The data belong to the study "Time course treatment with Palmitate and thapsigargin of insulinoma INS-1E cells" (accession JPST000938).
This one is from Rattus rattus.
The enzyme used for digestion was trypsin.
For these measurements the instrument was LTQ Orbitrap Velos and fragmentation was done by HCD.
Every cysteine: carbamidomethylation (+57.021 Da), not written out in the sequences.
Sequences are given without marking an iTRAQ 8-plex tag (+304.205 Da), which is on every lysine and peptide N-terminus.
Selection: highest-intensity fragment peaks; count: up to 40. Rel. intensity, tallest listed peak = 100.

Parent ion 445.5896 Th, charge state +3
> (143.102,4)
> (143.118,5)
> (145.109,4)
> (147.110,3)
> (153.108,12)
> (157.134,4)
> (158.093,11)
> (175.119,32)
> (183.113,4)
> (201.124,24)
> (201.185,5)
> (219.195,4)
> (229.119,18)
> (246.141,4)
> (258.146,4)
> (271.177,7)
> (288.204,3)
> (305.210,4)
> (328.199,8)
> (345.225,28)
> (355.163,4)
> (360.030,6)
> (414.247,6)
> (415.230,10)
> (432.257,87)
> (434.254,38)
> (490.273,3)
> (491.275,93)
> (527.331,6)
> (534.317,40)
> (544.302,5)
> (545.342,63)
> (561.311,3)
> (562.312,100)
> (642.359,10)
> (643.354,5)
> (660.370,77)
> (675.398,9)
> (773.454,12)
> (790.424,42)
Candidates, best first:
  EGALDLSGLR, probability 99%
Neutral mass: 1333.747 Da
Residues the ladder does not order: none
Explained peaks: {"y1": 175.12, "y2": 288.20, "y3": 345.23, "y4": 432.26, "y5": 545.34, "y6": 660.37, "y7": 773.45, "b1": 434.25, "b2": 491.28, "b3": 562.31, "b4": 675.40, "b5": 790.42, "y1-NH3": 158.09, "y2-NH3": 271.18, "y3-NH3": 328.20, "y4-H2O": 414.25, "y4-NH3": 415.23, "y5-H2O": 527.33, "y6-H2O": 642.36, "b3-H2O": 544.30, "a3": 534.32, "LS-H2O internal": 183.11, "LS internal": 201.12, "LD internal": 229.12, "LSG internal": 258.15, "whole tag": 305.21, "y6-H2O iso1": 643.35}